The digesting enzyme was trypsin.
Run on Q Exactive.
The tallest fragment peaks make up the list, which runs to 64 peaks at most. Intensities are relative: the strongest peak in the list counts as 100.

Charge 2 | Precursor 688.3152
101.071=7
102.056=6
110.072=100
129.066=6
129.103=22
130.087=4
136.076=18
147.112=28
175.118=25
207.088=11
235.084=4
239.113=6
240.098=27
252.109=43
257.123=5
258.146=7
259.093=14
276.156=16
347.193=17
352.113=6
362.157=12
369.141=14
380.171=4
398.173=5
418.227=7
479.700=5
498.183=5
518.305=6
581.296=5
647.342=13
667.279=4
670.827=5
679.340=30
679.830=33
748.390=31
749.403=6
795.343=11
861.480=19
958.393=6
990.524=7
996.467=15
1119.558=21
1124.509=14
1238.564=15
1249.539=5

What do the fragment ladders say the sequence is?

The 2+ precursor ion, m/z 688.3152, has neutral mass 1374.616 Da.

The y series goes from the C-terminus, and its starting value is water plus a proton (19.018):
y1 147.112: +128.094 = K
y2 276.156: +129.044 = E
y3 347.193: +71.037 = A
y4 418.227: +71.034 = A
y5 581.296: +163.069 = Y
y? 996.467: +415.171 = a gap, not read here
y? 1124.509: +128.042 = Q
y? 1238.564: +114.055 = N
Gap from the last y ion to MH+: 137.06 = H

b series (read from the N-terminus; start 1.007, a proton):
b2 252.109: +251.102 = a gap that may be H + N (this step gives no order)
b3 380.171: +128.062 = Q
b? 667.279: +287.108 = a gap that may be T + W (this step gives no order)
b? 795.343: +128.064 = Q
b? 958.393: +163.050 = Y

Combined: HNQ<287.108>QYAAEK. These steps give only the mass of each gap.

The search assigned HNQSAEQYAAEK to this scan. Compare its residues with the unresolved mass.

SAE weighs 287.112, for the gap of 287.108.
Whole peptide: calculated 1374.616 Da, measured 1374.616.

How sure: confident
What each peak is:
147.112 y1
276.156 y2
347.193 y3
418.227 y4
581.296 y5
996.467 y9
1124.509 y10
1238.564 y11
252.109 b2
380.171 b3
667.279 b6
795.343 b7
398.173 b7(2+)
958.393 b8
479.700 b8(2+)
129.103 y1-H2O
130.087 y1-NH3
258.146 y2-H2O
235.084 b2-NH3
362.157 b3-H2O
101.071 immonium Q
102.056 immonium E
110.072 immonium H
136.076 immonium Y